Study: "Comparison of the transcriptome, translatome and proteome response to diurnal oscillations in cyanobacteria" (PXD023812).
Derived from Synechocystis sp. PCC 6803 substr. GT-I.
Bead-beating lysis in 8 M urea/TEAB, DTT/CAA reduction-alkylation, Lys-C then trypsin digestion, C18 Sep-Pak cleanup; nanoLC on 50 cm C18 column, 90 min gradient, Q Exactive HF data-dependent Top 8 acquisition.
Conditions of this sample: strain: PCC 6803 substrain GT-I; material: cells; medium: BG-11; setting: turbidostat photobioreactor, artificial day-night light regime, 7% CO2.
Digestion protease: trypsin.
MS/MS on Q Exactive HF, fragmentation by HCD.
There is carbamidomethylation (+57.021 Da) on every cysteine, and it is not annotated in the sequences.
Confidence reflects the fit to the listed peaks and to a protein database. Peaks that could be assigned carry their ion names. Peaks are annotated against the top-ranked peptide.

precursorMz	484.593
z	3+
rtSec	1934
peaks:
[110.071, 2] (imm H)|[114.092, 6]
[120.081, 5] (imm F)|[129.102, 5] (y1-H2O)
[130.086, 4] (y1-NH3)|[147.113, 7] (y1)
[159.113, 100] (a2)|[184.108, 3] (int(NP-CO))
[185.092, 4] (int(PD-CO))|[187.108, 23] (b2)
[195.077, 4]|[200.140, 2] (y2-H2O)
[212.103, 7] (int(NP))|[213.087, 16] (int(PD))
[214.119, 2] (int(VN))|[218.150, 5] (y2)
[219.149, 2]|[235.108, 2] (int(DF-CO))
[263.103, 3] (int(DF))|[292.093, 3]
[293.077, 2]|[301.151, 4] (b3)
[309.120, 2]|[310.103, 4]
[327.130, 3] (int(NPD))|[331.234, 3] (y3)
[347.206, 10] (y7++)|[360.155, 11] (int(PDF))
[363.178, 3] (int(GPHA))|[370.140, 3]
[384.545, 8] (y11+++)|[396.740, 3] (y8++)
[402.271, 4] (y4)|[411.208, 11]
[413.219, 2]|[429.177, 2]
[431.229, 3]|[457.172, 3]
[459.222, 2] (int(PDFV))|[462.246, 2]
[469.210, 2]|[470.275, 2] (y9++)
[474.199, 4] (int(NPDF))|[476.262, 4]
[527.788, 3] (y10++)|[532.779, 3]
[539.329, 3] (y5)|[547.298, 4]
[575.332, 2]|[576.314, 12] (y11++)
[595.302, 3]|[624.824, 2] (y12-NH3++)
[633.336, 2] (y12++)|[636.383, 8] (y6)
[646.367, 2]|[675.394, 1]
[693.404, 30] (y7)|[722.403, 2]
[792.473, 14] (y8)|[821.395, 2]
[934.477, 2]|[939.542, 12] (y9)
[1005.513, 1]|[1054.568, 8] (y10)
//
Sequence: SVNPDFVGPHALAK
Assignment confidence: 99%
Lower-ranked matches: none
Matched intensity: 82%
Backbone bonds with an ion: 12 of 13
Protein: Fumarate reductase iron-sulfur subunit (sdhB, P73723)
Taxon: Synechocystis sp.
Neutral mass: 1450.757 Da
Order not shown by the fragments: S1-V2